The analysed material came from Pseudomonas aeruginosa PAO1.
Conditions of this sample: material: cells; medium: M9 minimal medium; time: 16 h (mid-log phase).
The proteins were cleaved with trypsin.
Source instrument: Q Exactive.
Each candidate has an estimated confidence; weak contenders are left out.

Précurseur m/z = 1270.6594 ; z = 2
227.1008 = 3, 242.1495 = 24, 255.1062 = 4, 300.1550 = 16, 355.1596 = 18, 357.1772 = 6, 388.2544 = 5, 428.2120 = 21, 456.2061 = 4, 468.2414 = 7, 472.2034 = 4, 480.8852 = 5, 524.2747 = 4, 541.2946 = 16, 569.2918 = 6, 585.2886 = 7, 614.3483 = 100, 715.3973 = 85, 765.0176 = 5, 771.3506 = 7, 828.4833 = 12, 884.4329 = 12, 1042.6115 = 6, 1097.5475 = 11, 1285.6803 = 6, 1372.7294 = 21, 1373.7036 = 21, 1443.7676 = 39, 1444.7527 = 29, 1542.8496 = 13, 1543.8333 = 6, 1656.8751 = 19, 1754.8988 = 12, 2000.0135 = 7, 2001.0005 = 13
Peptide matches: {"ADLQIDDLNVASNETLITPEQLK": 0.99}
PTMs: none
Calculated mass: 2539.3017 Da
Mass error: +1.0 ppm
Bonds covered: 12 of 22
Protein match: Phospho-2-dehydro-3-deoxyheptonate aldolase (PA1750, Q9I2Y7)
Protein positions: 2-24
Organism: Pseudomonas aeruginosa
Precursor neutral mass: 2539.304 Da
Fragment ions:
227.1008 = 3 PE internal, 242.1495 = 24 LQ internal, 255.1062 = 4 ?, 300.1550 = 16 b3, 355.1596 = 18 PEQ internal, 357.1772 = 6 DLQ internal, 388.2544 = 5 y3, 428.2120 = 21 b4, 456.2061 = 4 TPEQ internal, 468.2414 = 7 PEQL internal, 472.2034 = 4 QIDD internal, 480.8852 = 5 ?, 524.2747 = 4 b5-17, 541.2946 = 16 b5, 569.2918 = 6 ?, 585.2886 = 7 ?, 614.3483 = 100 y5, 715.3973 = 85 y6, 765.0176 = 5 ?, 771.3506 = 7 b7, 828.4833 = 12 y7, 884.4329 = 12 b8, 1042.6115 = 6 y9, 1097.5475 = 11 b10, 1285.6803 = 6 ?, 1372.7294 = 21 y12, 1373.7036 = 21 ?, 1443.7676 = 39 y13, 1444.7527 = 29 ?, 1542.8496 = 13 ?, 1543.8333 = 6 ?, 1656.8751 = 19 y15, 1754.8988 = 12 ?, 2000.0135 = 7 y18, 2001.0005 = 13 y18+i